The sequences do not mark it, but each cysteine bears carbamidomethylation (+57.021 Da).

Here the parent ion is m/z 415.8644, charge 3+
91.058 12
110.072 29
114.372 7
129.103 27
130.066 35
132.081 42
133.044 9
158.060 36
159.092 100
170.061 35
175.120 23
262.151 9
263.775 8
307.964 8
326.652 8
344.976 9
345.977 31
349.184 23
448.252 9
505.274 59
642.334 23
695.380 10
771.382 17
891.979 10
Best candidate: WCKEHGVSSR
How sure: high, 99%
Competing matches: -
Modifications: only the fixed ones; Monoisotopic mass: 1244.5720 Da; Precursor error: -0.5 ppm; Order not fixed by the main ion series: W1-K3
Fragment matches:
110.072  imm. H
133.044  imm. C(cam)
159.092  imm. W
175.120  y1
262.151  y2
349.184  y3
448.252  y4
505.274  y5
642.334  y6
771.382  y7

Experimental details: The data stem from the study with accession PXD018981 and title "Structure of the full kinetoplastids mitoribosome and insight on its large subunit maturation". Species listed for the study: Leishmania tarentolae and Trypanosoma cruzi cruzi. MS instrument: Q Exactive.